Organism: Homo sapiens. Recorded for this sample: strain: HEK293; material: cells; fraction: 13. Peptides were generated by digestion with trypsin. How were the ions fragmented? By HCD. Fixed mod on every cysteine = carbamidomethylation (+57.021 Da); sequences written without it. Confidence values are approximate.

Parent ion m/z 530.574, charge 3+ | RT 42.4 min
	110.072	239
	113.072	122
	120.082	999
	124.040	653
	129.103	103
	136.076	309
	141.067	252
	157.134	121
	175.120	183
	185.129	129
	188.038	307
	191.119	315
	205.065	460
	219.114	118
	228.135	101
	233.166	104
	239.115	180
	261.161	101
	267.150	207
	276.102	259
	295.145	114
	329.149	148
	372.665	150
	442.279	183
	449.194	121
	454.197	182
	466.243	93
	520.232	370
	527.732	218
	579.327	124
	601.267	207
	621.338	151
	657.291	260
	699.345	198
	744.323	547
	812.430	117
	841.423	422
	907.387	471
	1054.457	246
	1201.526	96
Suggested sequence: GM(ox)ALFFYSHACNR [0.99]
Modified residues: oxidation on M2 | Monoisotopic mass: 1588.6915 Da | Bond coverage: 10 of 12 | Taxon: Homo sapiens | Precursor neutral mass: 1588.700 Da | Stretches of unproven order: G1-M2, C11-N12
Assignments: 175.12 y1 +R, 449.19 y3 +CN, 520.23 y4 +A, 657.29 y5 +H, 329.15 y5^2, 744.32 y6 +S, 372.67 y6^2, 907.39 y7 +Y, 454.20 y7^2, 1054.46 y8 +F, 527.73 y8^2, 1201.53 y9 +F, 601.27 y9^2, 205.07 b2 +GM(ox), 276.10 b3 +A, 141.07 b2-CH4SO, 157.13 internal AL-CO, 185.13 internal AL, 233.17 internal LF-CO, 261.16 internal LF, 267.15 internal FF-CO, 295.15 internal FF, 110.07 immonium H, 120.08 immonium F, 136.08 immonium Y